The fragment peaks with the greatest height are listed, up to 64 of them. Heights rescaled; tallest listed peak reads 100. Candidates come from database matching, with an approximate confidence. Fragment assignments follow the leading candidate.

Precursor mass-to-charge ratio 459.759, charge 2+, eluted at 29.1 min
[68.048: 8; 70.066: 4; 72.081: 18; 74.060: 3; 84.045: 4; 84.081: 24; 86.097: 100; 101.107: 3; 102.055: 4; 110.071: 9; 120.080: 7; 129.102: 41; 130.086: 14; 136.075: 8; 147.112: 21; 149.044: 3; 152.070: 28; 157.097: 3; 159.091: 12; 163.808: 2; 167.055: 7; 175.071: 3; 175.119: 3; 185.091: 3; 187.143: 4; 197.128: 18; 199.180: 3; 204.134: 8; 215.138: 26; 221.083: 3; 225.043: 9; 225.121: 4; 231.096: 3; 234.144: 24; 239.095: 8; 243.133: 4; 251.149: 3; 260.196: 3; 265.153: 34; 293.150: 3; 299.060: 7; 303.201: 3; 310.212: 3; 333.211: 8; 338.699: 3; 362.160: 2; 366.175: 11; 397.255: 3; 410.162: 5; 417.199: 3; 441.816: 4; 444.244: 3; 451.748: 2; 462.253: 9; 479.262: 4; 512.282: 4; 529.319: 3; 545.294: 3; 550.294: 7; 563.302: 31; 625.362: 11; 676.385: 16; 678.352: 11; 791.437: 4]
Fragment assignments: y1 +K (147.112); y2 +S (234.144); y3 +V (333.211); y4 +E (462.253); y5 +T (563.302); y6 +I (676.385); y6++ (338.699); b2 +EL (243.133); y1-H2O (129.102); y1-NH3 (130.086); y4-H2O (444.244); y5-H2O (545.294); b2-H2O (225.121); a1 (102.055); a2 (215.138); TE internal (231.096); TEVS internal (417.199); imm V (72.081); imm T (74.060); imm E-H2O (84.045); imm K-NH3 (84.081); imm L/I (86.097); imm K (101.107)
Top hit: ELITEVSK, 99%
Mods: none | Theoretical neutral mass: 917.5070 Da | Matched intensity: 57% | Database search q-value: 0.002 | Measured neutral mass: 917.503 Da

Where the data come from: The sample was taken from Saccharomyces cerevisiae. Sample details: strain: BY4741; material: cells; genotype: NAT3-protein A tagged; treatment: bait Nat3p (NatB); extract: IgG affinity purification of translating ribosomes (sel-TRAP). Enzyme used for proteolysis: trypsin. Mass spectrometer: Q Exactive. Fragmentation method: HCD.